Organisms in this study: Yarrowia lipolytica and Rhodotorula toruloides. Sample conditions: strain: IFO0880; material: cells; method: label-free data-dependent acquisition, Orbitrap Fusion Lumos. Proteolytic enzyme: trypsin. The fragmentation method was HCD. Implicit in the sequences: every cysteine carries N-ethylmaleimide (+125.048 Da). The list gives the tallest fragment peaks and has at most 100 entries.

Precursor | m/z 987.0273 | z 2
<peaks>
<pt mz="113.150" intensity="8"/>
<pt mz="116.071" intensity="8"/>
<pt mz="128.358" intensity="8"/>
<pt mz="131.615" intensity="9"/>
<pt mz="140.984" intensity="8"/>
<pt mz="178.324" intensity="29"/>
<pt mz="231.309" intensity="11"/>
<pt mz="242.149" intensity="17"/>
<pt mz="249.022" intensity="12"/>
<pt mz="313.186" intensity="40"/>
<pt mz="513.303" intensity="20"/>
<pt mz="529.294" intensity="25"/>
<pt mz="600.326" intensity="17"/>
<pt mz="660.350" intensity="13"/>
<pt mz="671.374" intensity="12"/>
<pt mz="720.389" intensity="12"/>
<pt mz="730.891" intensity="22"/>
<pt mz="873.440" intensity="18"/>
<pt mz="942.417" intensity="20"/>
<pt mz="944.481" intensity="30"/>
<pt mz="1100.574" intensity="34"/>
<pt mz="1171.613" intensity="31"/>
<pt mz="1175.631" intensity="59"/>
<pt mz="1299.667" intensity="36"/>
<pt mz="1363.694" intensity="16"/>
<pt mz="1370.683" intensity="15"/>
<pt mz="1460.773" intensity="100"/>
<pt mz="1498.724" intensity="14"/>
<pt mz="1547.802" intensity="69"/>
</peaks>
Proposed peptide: AAVAISPSTPSSAISTSLGQK (confidence 90%)
Monoisotopic mass: 1972.0477 Da | Error: -3.9 ppm | Intensity explained: 50% | Bonds covered: 7 of 20 | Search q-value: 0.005 | Residues whose order the peaks leave open: A1-V3, S8-T9, P10-I14, S15-K21
Explained peaks:
720.389 → y7
1175.631 → y12
1363.694 → y14
1460.773 → y15
730.891 → y15^2+
1547.802 → y16
242.149 → b3
313.186 → b4
513.303 → b6